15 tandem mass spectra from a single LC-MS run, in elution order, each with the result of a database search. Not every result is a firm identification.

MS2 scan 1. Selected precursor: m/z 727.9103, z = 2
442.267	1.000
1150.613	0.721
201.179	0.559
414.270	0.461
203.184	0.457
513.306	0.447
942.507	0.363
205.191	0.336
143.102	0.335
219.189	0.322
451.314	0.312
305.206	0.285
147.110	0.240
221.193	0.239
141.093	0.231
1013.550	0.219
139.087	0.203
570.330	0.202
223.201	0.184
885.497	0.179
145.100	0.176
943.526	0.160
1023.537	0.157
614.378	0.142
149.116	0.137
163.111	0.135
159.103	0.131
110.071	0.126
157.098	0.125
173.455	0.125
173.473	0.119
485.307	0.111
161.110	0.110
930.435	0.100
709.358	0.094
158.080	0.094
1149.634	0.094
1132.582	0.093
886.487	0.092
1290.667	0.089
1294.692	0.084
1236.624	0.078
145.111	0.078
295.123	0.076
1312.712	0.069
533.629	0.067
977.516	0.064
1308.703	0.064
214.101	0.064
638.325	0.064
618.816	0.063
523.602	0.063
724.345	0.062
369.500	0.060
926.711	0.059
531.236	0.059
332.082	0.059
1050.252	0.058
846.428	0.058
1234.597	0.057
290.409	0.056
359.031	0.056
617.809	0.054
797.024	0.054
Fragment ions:
451.314 → y(1) +K(+304.21)
614.378 → y(2) +Y
885.497 → y(5) +PSS
942.507 → y(6) +G
1013.550 → y(7) +A
442.267 → b(1) +(+304.21)-H
513.306 → b(2) +A
570.330 → b(3) +G
414.270 → a(1)
485.307 → a(2)
110.071 → H immonium
Sequences that fit:
#1 (+304.21)-HAGPSSYK(+304.21) | probable
Order not shown by the fragments: P4-S6

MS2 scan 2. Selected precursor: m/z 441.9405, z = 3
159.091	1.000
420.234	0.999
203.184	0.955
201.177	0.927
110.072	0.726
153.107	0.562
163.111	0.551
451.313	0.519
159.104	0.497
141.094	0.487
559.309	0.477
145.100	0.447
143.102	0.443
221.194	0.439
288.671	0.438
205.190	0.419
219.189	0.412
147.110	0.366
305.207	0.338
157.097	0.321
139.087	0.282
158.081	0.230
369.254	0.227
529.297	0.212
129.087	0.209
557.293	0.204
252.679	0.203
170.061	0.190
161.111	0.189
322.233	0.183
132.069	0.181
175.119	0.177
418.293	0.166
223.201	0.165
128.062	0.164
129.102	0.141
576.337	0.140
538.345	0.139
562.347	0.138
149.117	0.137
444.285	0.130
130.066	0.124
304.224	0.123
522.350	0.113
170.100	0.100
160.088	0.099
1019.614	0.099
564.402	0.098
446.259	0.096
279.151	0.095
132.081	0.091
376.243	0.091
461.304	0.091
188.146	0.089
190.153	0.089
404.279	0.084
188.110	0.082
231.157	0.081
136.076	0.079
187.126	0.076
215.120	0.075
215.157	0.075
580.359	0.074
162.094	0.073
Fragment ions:
451.313 → y(1) +K(+304.21)
404.279 → b(1) +(+304.21)-V
461.304 → b(2) +G
576.337 → b(3) +D
Sequences that fit:
#1 (+304.21)-VGDLSPK(+304.21) | possible
#2 (+304.21)-DVGPLSK(+304.21) | unlikely
Different peptides fit this precursor.

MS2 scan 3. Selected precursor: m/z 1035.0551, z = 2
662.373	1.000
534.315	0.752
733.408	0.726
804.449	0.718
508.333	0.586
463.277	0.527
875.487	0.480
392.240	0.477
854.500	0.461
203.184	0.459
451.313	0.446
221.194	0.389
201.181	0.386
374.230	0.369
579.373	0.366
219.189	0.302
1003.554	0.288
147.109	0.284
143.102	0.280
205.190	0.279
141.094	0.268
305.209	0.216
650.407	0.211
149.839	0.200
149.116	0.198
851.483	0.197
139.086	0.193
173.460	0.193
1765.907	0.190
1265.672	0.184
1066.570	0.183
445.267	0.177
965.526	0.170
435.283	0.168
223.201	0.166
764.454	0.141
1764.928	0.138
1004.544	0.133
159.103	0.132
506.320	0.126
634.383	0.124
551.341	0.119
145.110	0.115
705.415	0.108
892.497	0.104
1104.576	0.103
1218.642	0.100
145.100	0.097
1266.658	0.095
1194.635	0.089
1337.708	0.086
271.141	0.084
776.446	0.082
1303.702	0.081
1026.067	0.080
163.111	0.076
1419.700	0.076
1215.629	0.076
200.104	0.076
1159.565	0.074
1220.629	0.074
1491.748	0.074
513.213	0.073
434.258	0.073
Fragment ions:
451.313 → y(1) +K(+304.21)
508.333 → y(2) +G
579.373 → y(3) +A
650.407 → y(4) +A
764.454 → y(5) +N
851.483 → y(6) +S
965.526 → y(7) +N
1066.570 → y(8) +T
1194.635 → y(9) +Q
1265.672 → y(10) +A
392.240 → b(1) +(+304.21)-S
463.277 → b(2) +A
534.315 → b(3) +A
662.373 → b(4) +Q
733.408 → b(5) +A
804.449 → b(6) +A
875.487 → b(7) +A
1003.554 → b(8) +Q
1104.576 → b(9) +T
1218.642 → b(10) +N
1419.700 → b(12) +SN
445.267 → b(2)-H2O
435.283 → a(2)
506.320 → a(3)
705.415 → a(5)
776.446 → a(6)
1026.067 → prec-H2O(2+)
271.141 → int. AAQ
305.209 → tag ion
Sequences that fit:
#1 (+304.21)-SAAQAAAQTNSNAAGK(+304.21) | confident
Order not shown by the fragments: none

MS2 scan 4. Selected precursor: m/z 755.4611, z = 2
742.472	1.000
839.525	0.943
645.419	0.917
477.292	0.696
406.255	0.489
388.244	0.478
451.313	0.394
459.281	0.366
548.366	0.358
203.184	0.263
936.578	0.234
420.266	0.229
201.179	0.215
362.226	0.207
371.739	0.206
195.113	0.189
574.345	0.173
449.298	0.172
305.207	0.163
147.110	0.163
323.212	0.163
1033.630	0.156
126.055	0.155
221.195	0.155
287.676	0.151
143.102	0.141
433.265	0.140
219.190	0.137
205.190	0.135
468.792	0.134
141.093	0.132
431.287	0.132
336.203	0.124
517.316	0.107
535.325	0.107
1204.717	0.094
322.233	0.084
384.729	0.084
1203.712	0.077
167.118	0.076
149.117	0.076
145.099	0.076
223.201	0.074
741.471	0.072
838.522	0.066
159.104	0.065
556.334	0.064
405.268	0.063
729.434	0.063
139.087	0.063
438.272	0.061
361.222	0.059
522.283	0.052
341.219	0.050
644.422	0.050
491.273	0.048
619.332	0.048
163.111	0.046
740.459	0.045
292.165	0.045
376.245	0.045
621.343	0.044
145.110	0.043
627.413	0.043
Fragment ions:
451.313 → y(1) +K(+304.21)
548.366 → y(2) +P
645.419 → y(3) +P
742.472 → y(4) +P
371.739 → y(4)(2+)
839.525 → y(5) +P
420.266 → y(5)(2+)
936.578 → y(6) +P
468.792 → y(6)(2+)
1033.630 → y(7) +P
517.316 → y(7)(2+)
406.255 → b(1) +(+304.21)-T
477.292 → b(2) +A
574.345 → b(3) +P
627.413 → y(3)-H2O
459.281 → b(2)-H2O
556.334 → b(3)-H2O
449.298 → a(2)
167.118 → int. PP-CO
195.113 → int. PP
292.165 → int. PPP
Sequences that fit:
#1 (+304.21)-TAPPPPPPK(+304.21) | confident
Order not shown by the fragments: none

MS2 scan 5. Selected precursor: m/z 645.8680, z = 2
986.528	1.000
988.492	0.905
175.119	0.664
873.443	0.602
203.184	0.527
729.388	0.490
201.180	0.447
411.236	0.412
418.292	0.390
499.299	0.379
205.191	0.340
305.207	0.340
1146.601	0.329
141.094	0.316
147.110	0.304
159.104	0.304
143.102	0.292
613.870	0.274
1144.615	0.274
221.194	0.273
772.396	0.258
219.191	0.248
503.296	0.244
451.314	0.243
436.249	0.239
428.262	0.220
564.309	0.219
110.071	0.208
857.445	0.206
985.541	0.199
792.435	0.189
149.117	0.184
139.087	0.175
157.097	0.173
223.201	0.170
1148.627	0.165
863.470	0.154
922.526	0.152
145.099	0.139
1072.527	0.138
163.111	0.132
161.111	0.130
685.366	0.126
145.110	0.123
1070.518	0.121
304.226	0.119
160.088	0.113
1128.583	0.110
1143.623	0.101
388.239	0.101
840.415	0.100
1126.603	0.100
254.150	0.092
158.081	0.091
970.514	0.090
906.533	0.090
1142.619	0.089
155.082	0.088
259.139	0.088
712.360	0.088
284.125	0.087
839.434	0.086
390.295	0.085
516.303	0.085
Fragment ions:
175.119 → y(1) +R
428.262 → y(4) +PGV
499.299 → y(5) +A
685.366 → y(7) +GE
772.396 → y(8) +S
873.443 → y(9) +T
792.435 → b(5)
863.470 → b(6) +A
411.236 → y(4)-NH3
254.150 → int. PGV
Sequences that fit:
#1 (+304.21)-LTSGEAPGVR | confident
Order not shown by the fragments: G4-E5, P7-V9

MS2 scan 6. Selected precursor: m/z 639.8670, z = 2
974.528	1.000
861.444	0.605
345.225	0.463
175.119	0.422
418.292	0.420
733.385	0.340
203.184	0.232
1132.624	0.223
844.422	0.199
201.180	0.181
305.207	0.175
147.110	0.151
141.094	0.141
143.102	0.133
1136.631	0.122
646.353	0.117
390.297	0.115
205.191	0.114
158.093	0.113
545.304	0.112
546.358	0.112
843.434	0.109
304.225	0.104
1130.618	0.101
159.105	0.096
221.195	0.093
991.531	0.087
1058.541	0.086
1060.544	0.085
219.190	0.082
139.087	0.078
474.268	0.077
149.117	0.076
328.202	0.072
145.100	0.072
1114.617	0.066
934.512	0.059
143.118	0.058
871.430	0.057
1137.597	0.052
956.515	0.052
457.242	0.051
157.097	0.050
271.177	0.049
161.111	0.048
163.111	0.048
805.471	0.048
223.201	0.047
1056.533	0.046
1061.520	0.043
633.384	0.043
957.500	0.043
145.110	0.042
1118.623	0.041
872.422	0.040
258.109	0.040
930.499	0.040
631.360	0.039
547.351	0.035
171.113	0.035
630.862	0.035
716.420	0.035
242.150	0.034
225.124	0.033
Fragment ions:
175.119 → y(1) +R
345.225 → y(3) +GI
474.268 → y(4) +E
545.304 → y(5) +A
646.353 → y(6) +T
733.385 → y(7) +S
861.444 → y(8) +Q
546.358 → b(2) +(+304.21)-IQ
633.384 → b(3) +S
805.471 → b(5) +TA
934.512 → b(6) +E
991.531 → b(7) +G
158.093 → y(1)-NH3
271.177 → y(2)-NH3
328.202 → y(3)-NH3
457.242 → y(4)-NH3
843.434 → y(8)-H2O
844.422 → y(8)-NH3
716.420 → b(4)-H2O
630.862 → prec-H2O(2+)
631.360 → prec-NH3(2+)
143.118 → int. GI-CO
171.113 → int. GI
258.109 → int. AEG
Sequences that fit:
#1 (+304.21)-IQSTAEGIR | confident
Order not shown by the fragments: none

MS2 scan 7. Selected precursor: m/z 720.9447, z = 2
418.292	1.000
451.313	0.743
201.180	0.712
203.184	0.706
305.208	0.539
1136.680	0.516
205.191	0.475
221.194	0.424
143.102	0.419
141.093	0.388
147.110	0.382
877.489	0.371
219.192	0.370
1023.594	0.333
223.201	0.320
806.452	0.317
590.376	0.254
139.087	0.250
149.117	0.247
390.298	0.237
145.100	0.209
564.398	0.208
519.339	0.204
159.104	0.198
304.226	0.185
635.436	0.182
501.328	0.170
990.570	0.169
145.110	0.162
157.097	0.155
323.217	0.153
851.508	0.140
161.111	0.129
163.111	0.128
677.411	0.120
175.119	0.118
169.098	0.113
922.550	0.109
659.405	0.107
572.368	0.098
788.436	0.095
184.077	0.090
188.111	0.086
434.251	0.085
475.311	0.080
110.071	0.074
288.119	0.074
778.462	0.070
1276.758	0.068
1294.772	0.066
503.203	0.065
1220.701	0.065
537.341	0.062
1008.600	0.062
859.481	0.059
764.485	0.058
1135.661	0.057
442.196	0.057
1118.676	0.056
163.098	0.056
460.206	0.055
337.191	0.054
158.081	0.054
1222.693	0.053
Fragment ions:
451.313 → y(1) +K(+304.21)
564.398 → y(2) +L
635.436 → y(3) +A
764.485 → y(4) +E
851.508 → y(5) +S
922.550 → y(6) +A
1023.594 → y(7) +T
418.292 → b(1) +(+304.21)-I
519.339 → b(2) +T
590.376 → b(3) +A
677.411 → b(4) +S
806.452 → b(5) +E
877.489 → b(6) +A
990.570 → b(7) +L
501.328 → b(2)-H2O
572.368 → b(3)-H2O
659.405 → b(4)-H2O
788.436 → b(5)-H2O
859.481 → b(6)-H2O
390.298 → a(1)
288.119 → int. ASE
Sequences that fit:
#1 (+304.21)-ITASEALK(+304.21) | confident
Order not shown by the fragments: none

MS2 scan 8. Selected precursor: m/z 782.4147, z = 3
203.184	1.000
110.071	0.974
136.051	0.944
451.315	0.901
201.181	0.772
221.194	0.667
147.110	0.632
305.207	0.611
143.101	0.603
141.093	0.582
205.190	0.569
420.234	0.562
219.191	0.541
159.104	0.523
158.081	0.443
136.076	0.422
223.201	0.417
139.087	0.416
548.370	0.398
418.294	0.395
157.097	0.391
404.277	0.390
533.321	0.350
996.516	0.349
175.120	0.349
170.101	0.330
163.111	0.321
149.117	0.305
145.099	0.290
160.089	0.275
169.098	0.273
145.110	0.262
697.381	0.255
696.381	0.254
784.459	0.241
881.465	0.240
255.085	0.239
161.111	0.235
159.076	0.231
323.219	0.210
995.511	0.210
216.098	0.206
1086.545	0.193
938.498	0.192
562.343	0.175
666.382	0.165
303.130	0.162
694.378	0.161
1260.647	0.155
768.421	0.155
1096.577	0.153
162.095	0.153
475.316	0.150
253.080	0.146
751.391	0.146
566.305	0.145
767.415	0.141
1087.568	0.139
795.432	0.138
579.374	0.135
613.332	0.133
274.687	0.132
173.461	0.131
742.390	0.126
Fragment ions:
451.315 → y(1) +K(+304.21)
938.498 → y(6)
694.378 → b(3) +(+304.21)-FNQ
795.432 → b(4) +T
1086.545 → b(6) +YQ
562.343 → y(2)-H2O
666.382 → a(3)
110.071 → H immonium
136.076 → Y immonium
Sequences that fit:
#1 (+304.21)-FNQTYQLAHGTAEEK(+304.21) | probable
Order not shown by the fragments: F1-Q3, Y5-Q6, L7-H9, G10-E14

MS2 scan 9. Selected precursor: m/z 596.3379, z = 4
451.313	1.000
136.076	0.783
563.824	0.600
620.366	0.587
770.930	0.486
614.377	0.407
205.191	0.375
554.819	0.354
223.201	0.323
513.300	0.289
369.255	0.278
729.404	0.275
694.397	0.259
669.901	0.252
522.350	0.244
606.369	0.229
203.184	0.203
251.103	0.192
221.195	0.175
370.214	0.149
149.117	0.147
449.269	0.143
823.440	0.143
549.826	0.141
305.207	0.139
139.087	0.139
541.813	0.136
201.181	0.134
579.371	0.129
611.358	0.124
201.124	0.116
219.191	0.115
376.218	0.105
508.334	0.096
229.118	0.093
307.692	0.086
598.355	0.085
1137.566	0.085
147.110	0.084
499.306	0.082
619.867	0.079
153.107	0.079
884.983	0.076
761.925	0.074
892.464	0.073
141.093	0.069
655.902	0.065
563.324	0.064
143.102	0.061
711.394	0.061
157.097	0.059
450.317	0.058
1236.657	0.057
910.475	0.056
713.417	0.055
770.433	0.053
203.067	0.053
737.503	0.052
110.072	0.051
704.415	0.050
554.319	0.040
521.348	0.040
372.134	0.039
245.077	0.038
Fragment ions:
451.313 → y(1) +K(+304.21)
614.377 → y(2) +Y
307.692 → y(2)(2+)
729.404 → y(3) +D
737.503 → b(1) +(+304.21)-K(+304.21)
369.255 → b(1)(2+)
449.269 → b(2)(2+) +C(+57.02)
513.300 → b(3)(2+) +Q
563.824 → b(4)(2+) +T
620.366 → b(5)(2+) +L
669.901 → b(6)(2+) +V
713.417 → b(7)(2+) +S
770.930 → b(8)(2+) +D
884.983 → b(10)(2+) +ID
711.394 → y(3)-H2O
554.819 → b(4)-H2O(2+)
611.358 → b(5)-H2O(2+)
704.415 → b(7)-H2O(2+)
761.925 → b(8)-H2O(2+)
201.124 → int. DI-CO
203.067 → int. SD
229.118 → int. DI
136.076 → Y immonium
Sequences that fit:
#1 (+304.21)-K(+304.21)C(+57.02)QTLVSDIDYK(+304.21) | confident
Order not shown by the fragments: none

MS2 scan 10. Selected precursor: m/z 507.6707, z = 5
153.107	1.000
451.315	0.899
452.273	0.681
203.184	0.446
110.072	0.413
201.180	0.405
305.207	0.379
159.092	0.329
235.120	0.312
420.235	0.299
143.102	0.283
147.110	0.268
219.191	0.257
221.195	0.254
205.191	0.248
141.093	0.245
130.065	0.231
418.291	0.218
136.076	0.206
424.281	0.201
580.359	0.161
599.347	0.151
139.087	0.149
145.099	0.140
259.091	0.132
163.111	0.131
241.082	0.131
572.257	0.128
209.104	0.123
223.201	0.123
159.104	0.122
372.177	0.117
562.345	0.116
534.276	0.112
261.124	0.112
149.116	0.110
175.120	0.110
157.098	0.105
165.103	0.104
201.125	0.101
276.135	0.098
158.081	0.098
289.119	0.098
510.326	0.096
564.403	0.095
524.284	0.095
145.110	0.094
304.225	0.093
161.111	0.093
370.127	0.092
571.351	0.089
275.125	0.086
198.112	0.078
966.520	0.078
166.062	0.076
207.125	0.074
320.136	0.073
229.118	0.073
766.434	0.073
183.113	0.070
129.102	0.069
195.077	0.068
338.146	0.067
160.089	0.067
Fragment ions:
451.315 → y(1) +K(+304.21)
580.359 → y(2) +E
766.434 → y(3) +W
966.520 → y(5) +AE
452.273 → b(1) +(+304.21)-F
599.347 → b(2) +F
562.345 → y(2)-H2O
424.281 → a(1)
571.351 → a(2)
320.136 → int. HAE-H2O
338.146 → int. HAE
372.177 → int. PHH
572.257 → int. PHHAE
110.072 → H immonium
159.092 → W immonium
Sequences that fit:
#1 (+304.21)-FFQEEVIPHHAEWEK(+304.21) | probable
Order not shown by the fragments: Q3-H10, A11-E12

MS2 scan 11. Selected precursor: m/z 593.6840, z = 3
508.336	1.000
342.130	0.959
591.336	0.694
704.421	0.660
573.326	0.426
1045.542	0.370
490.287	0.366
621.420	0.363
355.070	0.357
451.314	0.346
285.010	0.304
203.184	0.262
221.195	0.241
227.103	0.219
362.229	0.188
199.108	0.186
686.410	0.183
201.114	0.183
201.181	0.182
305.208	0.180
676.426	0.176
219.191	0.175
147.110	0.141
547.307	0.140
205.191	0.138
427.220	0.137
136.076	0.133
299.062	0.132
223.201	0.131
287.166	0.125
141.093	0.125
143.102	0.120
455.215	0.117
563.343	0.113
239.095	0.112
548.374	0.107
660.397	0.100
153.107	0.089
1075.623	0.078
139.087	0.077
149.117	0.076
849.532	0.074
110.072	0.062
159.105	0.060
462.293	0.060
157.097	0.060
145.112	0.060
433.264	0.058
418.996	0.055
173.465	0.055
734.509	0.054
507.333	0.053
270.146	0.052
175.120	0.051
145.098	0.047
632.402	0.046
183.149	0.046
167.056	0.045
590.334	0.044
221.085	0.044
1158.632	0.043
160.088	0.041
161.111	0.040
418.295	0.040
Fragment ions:
451.314 → y(1) +K(+304.21)
508.336 → y(2) +G
621.420 → y(3) +L
734.509 → y(4) +I
849.532 → y(5) +D
1075.623 → y(7) +PE
362.229 → b(1) +(+304.21)-G
490.287 → b(2) +Q
591.336 → b(3) +T
704.421 → b(4) +I
1045.542 → b(7) +PED
1158.632 → b(8) +I
573.326 → b(3)-H2O
686.410 → b(4)-H2O
462.293 → a(2)
563.343 → a(3)
676.426 → a(4)
199.108 → int. PE-CO
227.103 → int. PE
342.130 → int. PED
Sequences that fit:
#1 (+304.21)-GQTIPEDILGK(+304.21) | confident
Order not shown by the fragments: P5-E6

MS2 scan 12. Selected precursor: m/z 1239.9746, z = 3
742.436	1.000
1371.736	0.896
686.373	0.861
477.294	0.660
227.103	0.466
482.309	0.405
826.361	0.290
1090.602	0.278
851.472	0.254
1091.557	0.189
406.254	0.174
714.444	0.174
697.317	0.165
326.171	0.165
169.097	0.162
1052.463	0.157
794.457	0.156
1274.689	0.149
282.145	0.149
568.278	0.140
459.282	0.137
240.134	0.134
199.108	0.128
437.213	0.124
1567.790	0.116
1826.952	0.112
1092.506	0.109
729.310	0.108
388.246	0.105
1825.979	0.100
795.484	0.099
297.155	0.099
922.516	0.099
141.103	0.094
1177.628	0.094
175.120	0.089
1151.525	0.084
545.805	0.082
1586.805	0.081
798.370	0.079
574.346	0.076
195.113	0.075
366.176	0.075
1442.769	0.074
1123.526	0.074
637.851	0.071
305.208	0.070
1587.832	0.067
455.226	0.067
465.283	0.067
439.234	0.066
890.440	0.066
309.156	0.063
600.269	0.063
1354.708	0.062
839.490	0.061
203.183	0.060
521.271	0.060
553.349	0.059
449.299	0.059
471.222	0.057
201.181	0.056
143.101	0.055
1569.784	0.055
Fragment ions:
175.120 → y(1) +R
482.309 → y(4) +PPL
553.349 → y(5) +A
794.457 → y(8) +PGS
851.472 → y(9) +G
922.516 → y(10) +A
1090.602 → y(12) +PA
545.805 → y(12)(2+)
1177.628 → y(13) +S
1274.689 → y(14) +P
637.851 → y(14)(2+)
1371.736 → y(15) +P
686.373 → y(15)(2+)
1442.769 → y(16) +A
1586.805 → y(18) +GS
1825.979 → y(21) +PAA
406.254 → b(1) +(+304.21)-T
477.294 → b(2) +A
574.346 → b(3) +P
742.436 → b(5) +PA
839.490 → b(6) +P
1567.790 → b(12)
465.283 → y(4)-NH3
1354.708 → y(15)-NH3
1569.784 → y(18)-NH3
459.282 → b(2)-H2O
449.299 → a(2)
714.444 → a(5)
141.103 → int. AP-CO
169.097 → int. AP
195.113 → int. PP
199.108 → int. EP-CO
227.103 → int. EP
240.134 → int. PAA
282.145 → int. PPS
297.155 → int. PAAG
326.171 → int. PEV
439.234 → int. PPPF
455.226 → int. PAAGSA
471.222 → int. PPFE
521.271 → int. PPSPAA
568.278 → int. PPPFE
600.269 → int. PPFEE
697.317 → int. PPPFEE
729.310 → int. PPFEEE
Sequences that fit:
#1 (+304.21)-TAPPAPPPFEEEPEVPAAGSAPPSPAAGPGSAPPLR | confident
Order not shown by the fragments: P4-A5, P7-E12, P13-V15, P16-A18, G19-S20, P25-A26, P29-S31, P33-L35

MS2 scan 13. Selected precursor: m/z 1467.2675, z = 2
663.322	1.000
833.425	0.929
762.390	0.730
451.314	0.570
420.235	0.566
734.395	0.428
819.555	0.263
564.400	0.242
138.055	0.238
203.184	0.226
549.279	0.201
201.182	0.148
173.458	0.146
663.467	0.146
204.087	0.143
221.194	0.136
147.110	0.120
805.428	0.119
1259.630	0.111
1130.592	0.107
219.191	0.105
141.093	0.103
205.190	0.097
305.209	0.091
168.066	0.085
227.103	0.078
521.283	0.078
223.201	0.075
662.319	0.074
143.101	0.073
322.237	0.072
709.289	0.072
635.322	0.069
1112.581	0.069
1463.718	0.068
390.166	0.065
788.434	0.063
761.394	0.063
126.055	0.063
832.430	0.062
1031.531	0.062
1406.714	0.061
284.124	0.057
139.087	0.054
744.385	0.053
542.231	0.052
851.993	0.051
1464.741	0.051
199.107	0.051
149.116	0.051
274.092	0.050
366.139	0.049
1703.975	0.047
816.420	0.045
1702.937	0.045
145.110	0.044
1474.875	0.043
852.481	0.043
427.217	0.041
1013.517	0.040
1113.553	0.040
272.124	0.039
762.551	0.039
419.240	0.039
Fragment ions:
451.314 → y(1) +K(+304.21)
564.400 → y(2) +I
663.467 → y(3) +V
819.555 → y(5) +GV
420.235 → b(1) +(+304.21)-D
549.279 → b(2) +E
663.322 → b(3) +N
762.390 → b(4) +V
833.425 → b(5) +A
1031.531 → b(7) +PT
1130.592 → b(8) +V
1259.630 → b(9) +E
1406.714 → b(10) +F
1463.718 → b(11) +G
744.385 → b(4)-H2O
1013.517 → b(7)-H2O
1112.581 → b(8)-H2O
1113.553 → b(8)-NH3
521.283 → a(2)
635.322 → a(3)
734.395 → a(4)
805.428 → a(5)
199.107 → int. PT
227.103 → int. PE
272.124 → int. DGV
284.124 → int. GPE
390.166 → int. PEY
427.217 → int. PTVE
305.209 → tag ion
Sequences that fit:
#1 (+304.21)-DENVAPTVEFGPEYFDGVVIK(+304.21) | confident
Order not shown by the fragments: P6-T7, P12-D16, G17-V18

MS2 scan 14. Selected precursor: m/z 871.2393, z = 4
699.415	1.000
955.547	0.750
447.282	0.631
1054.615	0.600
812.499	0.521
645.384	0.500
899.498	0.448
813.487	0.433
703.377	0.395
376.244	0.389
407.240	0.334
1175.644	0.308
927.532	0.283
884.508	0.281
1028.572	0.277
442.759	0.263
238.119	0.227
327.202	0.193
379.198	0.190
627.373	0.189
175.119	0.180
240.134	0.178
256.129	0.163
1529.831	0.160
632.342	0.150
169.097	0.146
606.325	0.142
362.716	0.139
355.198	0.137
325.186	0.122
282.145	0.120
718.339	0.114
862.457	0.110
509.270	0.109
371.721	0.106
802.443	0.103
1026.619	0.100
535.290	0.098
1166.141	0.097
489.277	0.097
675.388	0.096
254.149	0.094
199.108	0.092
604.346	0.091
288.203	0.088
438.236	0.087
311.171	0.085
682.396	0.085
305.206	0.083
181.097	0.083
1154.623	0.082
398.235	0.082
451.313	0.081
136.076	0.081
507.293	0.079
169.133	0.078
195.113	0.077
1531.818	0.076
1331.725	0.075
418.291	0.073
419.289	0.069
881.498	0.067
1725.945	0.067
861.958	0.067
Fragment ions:
175.119 → y(1) +R
288.203 → y(2) +I
489.277 → y(4) +SN
699.415 → y(6) +PI
812.499 → y(7) +I
927.532 → y(8) +D
1028.572 → y(9) +T
1175.644 → y(10) +F
1331.725 → y(12) +GV
1529.831 → y(14) +PT
1725.945 → y(16) +PV
1166.141 → y(23)(2+)
376.244 → b(1) +(+304.21)-A
447.282 → b(2) +A
645.384 → b(4) +PT
813.487 → b(6) +PA
884.508 → b(7) +A
955.547 → b(8) +A
1054.615 → b(9) +V
682.396 → y(6)-NH3
398.235 → y(7)-NH3(2+)
627.373 → b(4)-H2O
419.289 → a(2)
1026.619 → a(9)
169.097 → int. AP
181.097 → int. PT-H2O
195.113 → int. PP
199.108 → int. PT
238.119 → int. PTG-H2O
240.134 → int. PAA
254.149 → int. PGV
256.129 → int. PTG
282.145 → int. PPS
311.171 → int. PAAA
325.186 → int. PGVA
355.198 → int. VPTG
379.198 → int. PPPS
438.236 → int. PTPAA
507.293 → int. PAAAVP
509.270 → int. PTPAAA
535.290 → int. PPSPGV
Sequences that fit:
#1 (+304.21)-AAPTPAAAVPPPSPGVAPVPTGVFTDIPISNIR | confident
Order not shown by the fragments: P3-T4, P5-A6, P11-A17, P18-V19, P20-T21, G22-V23, P28-I29, S30-N31

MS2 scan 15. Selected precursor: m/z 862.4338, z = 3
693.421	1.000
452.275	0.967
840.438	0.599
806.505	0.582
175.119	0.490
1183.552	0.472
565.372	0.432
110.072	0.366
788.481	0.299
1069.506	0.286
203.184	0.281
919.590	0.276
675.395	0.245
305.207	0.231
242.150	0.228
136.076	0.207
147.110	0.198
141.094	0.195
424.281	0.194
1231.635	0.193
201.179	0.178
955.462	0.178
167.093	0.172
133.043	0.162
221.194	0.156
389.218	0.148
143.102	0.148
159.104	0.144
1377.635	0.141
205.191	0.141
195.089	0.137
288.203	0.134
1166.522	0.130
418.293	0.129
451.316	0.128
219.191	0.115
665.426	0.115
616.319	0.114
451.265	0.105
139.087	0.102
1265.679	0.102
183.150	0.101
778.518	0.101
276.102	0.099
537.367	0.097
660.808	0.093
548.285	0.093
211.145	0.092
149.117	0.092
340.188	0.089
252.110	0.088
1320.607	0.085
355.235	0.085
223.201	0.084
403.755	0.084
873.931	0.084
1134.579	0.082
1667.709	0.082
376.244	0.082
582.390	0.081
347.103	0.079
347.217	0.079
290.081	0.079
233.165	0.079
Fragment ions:
175.119 → y(1) +R
288.203 → y(2) +L
451.265 → y(3) +Y
840.438 → y(6) +FQN
955.462 → y(7) +D
1069.506 → y(8) +N
1183.552 → y(9) +N
1320.607 → y(10) +H
660.808 → y(10)(2+)
1377.635 → y(11) +G
452.275 → b(1) +(+304.21)-F
565.372 → b(2) +L
693.421 → b(3) +Q
806.505 → b(4) +L
919.590 → b(5) +L
1265.679 → b(8) +C(+57.02)EG
548.285 → y(4)-NH3
1166.522 → y(9)-NH3
424.281 → a(1)
537.367 → a(2)
665.426 → a(3)
778.518 → a(4)
167.093 → int. GH-CO
195.089 → int. GH
242.150 → int. LQ
252.110 → int. HN
290.081 → int. C(+57.02)E
347.103 → int. C(+57.02)EG
355.235 → int. LQL
110.072 → H immonium
133.043 → C(cam) immonium
136.076 → Y immonium
Sequences that fit:
#1 (+304.21)-FLQLLC(+57.02)EGHNNDFQNYLR | confident
Order not shown by the fragments: C6-E7, F13-N15

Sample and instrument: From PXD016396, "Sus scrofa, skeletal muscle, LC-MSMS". Sample species: Sus scrofa domesticus. Experimental condition: run type: fraction series; strain: Duroc x Landrace x Large White crossbred; material: longissimus dorsi skeletal muscle; multiplexed diets: control (1.31% lysine), lysine deficiency (0.83% lysine), lysine rescue, pooled reference; fraction: 12. Digest: trypsin. The instrument was Orbitrap Fusion, and the fragmentation method was HCD.